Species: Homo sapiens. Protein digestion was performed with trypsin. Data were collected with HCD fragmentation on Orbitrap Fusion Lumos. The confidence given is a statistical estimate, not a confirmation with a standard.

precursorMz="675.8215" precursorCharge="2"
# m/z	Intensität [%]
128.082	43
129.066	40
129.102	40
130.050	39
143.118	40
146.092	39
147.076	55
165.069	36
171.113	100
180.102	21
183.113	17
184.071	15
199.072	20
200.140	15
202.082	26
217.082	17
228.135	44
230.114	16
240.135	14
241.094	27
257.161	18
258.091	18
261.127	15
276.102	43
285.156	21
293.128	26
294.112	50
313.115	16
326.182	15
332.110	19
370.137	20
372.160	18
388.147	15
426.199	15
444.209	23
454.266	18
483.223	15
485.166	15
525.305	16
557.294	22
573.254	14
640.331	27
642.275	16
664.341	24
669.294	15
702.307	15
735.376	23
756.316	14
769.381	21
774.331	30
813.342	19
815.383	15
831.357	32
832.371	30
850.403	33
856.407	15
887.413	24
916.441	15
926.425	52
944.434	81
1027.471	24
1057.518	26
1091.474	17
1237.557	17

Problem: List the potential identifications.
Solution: LGGGSEDAKEIM[Oxidation]Q [0.90]

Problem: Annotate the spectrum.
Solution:
b2	171.113
b10	944.434
y1	147.076
b10-H2O	926.425
y2	294.112
b3	228.135
y2-H2O	276.102
a2	143.118
y1-H2O	129.066
y1-NH3	130.050
y7	850.403
b11	1057.518
int. GGS	202.082
y5	664.341
int. EDAK	444.209
y6	735.376
b4	285.156
int. SE-H2O	199.072
int. SED	332.110
a4	257.161
int. SE	217.082
y2-CH4SO	230.114
int. GGS-H2O	184.071
b8-H2O	669.294
a3	200.140
a10	916.441
b6-H2O	483.223
int. IM[Oxidation]	261.127
b9	815.383

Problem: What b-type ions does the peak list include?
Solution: b2, b3, b4, b9, b10 and b11.